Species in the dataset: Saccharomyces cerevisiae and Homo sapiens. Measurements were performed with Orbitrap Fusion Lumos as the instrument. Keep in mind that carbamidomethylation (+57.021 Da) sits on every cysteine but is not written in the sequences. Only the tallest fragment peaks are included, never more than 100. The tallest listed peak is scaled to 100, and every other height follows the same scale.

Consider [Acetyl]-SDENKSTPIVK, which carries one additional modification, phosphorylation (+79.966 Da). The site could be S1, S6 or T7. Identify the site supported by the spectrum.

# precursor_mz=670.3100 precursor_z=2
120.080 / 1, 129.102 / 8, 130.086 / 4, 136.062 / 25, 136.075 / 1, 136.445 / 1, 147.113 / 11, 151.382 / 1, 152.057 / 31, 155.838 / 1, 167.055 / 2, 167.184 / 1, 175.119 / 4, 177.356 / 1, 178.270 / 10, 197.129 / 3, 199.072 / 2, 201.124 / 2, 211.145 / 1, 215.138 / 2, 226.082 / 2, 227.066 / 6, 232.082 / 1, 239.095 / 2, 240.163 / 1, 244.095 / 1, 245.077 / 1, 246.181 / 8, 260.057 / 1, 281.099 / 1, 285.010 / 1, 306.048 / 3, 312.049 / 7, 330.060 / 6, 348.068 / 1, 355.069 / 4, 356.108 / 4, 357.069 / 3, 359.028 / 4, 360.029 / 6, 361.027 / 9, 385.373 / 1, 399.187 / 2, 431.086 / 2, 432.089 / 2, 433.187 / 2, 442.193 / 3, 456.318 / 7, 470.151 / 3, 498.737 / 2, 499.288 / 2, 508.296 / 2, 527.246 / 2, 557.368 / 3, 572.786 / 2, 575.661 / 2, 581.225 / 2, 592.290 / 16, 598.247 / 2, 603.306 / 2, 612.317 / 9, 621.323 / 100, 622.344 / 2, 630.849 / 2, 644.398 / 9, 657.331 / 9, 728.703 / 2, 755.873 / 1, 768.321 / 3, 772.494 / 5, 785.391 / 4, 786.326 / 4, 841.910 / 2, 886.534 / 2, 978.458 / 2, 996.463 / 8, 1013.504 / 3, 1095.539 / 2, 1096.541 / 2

It sits on S1: [Acetyl]-S[Phospho]DENKSTPIVK. With the modification on S1 there is a fit to y(9)²⁺ at 508.296, y(6) at 644.398 and y(7) at 772.494; with it on S6 there is not. The modification must be on S1, not on T7, to fit y(5) at 557.368, y(6) at 644.398 and y(7) at 772.494.

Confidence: 0.99
Fragment ions:
y(1)-H2O: 129.10
y(1)-NH3: 130.09
y(1): 147.11
internal PI: 211.15
internal EN-H2O: 226.08
b(2)-H3PO4: 227.07
internal EN: 244.10
internal DE: 245.08
y(2): 246.18
b(3)-H3PO4: 356.11
b(8)-H3PO4²⁺: 442.19
y(4): 456.32
b(4)-H3PO4: 470.15
b(9)-H3PO4²⁺: 498.74
y(9)-H2O²⁺: 499.29
y(9)²⁺: 508.30
y(5): 557.37
b(5)-H3PO4: 598.25
prec-H3PO4²⁺: 621.32
y(6): 644.40
y(7): 772.49
b(7)-H3PO4: 786.33
y(8): 886.53
b(9)-H3PO4: 996.46
b(10)-H3PO4: 1095.54
b(10)-H3PO4 iso1: 1096.54